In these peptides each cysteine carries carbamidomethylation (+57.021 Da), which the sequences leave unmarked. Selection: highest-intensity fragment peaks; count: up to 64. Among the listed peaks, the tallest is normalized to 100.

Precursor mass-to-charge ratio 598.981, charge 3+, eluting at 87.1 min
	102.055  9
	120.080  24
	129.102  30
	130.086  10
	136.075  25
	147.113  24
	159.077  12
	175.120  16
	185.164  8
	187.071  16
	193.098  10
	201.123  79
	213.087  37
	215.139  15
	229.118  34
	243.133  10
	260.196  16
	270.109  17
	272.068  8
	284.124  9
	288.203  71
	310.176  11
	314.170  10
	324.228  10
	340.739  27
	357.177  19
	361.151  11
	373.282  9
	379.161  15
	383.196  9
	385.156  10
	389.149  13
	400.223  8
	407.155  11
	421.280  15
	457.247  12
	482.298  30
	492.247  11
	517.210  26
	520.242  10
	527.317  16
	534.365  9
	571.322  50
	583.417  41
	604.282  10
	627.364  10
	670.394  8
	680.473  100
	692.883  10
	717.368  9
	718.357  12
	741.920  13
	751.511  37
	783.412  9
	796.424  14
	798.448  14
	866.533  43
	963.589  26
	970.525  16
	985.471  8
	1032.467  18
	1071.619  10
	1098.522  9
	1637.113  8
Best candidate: DIQCLDSPDAPPILLK [secure, 99%]
Elemental formula: C79H131N19O26S | Explained intensity: 54% | Backbone bonds with an ion: 11 of 15 | Protein match: Glutamate/leucine/phenylalanine/valine dehydrogenase family protein (TGME49_249390, S8EVN8) | Position in protein: 610-625 | Organism: Toxoplasma gondii | Residues the ladder does not order: D1-I2, L5-S7, P12-I13
Identified fragments:
	102.055  9 unknown
	120.080  24 unknown
	129.102  30 y1-18
	130.086  10 y1-17
	136.075  25 unknown
	147.113  24 y1
	159.077  12 int DA-28
	175.120  16 unknown
	185.164  8 unknown
	187.071  16 int DA
	193.098  10 unknown
	201.123  79 a2
	213.087  37 int PD
	215.139  15 unknown
	229.118  34 b2
	243.133  10 unknown
	260.196  16 y2
	270.109  17 unknown
	272.068  8 unknown
	284.124  9 int PDA
	288.203  71 unknown
	310.176  11 unknown
	314.170  10 unknown
	324.228  10 int PIL
	340.739  27 y6^2
	357.177  19 b3
	361.151  11 unknown
	373.282  9 y3
	379.161  15 unknown
	383.196  9 unknown
	385.156  10 unknown
	389.149  13 int CLD
	400.223  8 unknown
	407.155  11 unknown
	421.280  15 int PPIL
	457.247  12 unknown
	482.298  30 y9^2
	492.247  11 unknown
	517.210  26 b4
	520.242  10 unknown
	527.317  16 unknown
	534.365  9 int PPILL
	571.322  50 unknown
	583.417  41 y5
	604.282  10 unknown
	627.364  10 unknown
	670.394  8 unknown
	680.473  100 y6
	692.883  10 unknown
	717.368  9 unknown
	718.357  12 unknown
	741.920  13 unknown
	751.511  37 y7
	783.412  9 unknown
	796.424  14 unknown
	798.448  14 unknown
	866.533  43 y8
	963.589  26 y9
	970.525  16 unknown
	985.471  8 unknown
	1032.467  18 unknown
	1071.619  10 unknown
	1098.522  9 unknown
	1637.113  8 unknown

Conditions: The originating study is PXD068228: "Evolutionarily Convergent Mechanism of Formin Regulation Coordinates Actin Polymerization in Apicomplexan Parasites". In terms of species, the sample is from Toxoplasma gondii ME49. Sample conditions: strain: ME49; extract: in-gel tryptic digest. Digestion: trypsin. For these measurements the instrument was Orbitrap Eclipse.